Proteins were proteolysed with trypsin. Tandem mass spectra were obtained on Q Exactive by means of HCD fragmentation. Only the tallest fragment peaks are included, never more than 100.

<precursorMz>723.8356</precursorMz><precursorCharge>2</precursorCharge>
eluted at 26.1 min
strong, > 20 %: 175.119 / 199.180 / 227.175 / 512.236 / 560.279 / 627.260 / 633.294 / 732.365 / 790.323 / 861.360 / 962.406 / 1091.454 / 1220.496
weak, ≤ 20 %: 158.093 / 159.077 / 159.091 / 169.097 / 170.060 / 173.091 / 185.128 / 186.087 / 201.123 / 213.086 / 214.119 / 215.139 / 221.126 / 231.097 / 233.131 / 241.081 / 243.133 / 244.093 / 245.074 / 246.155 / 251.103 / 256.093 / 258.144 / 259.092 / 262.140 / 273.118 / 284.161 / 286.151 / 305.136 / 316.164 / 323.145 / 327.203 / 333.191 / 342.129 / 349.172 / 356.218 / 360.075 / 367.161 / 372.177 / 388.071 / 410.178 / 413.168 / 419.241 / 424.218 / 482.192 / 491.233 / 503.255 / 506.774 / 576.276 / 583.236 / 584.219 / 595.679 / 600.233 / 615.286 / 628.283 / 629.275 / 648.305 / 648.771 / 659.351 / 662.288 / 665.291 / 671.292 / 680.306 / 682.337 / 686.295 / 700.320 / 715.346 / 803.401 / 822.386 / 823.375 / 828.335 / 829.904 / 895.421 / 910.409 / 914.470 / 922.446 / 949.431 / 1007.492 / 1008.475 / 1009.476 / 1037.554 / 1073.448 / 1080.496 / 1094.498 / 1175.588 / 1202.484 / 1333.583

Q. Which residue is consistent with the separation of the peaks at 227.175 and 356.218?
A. Subtraction gives 129.043, which matches the residue mass of glutamate (E) (129.043).

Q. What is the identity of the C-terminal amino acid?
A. That is lysine (K).

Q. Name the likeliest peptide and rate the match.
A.
#1 LLEETAYDYSDK (99%)

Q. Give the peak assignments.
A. 173.091 (TA internal), 199.180 (a(2)), 213.086 (ET-H2O internal), 215.139 (LE-CO internal), 227.175 (b(2)), 231.097 (ET internal), 241.081 (EE-H2O internal), 243.133 (LE internal), 251.103 (YS internal), 259.092 (EE internal), 262.140 (y(2)), 349.172 (y(3)), 356.218 (b(3)), 372.177 (LEE internal), 512.236 (y(4)), 627.260 (y(5)), 790.323 (y(6)), 861.360 (y(7)), 962.406 (y(8)), 1073.448 (y(9)-H2O), 1080.496 (b(9)-H2O), 1091.454 (y(9)), 1202.484 (y(10)-H2O), 1220.496 (y(10)), 1333.583 (y(11))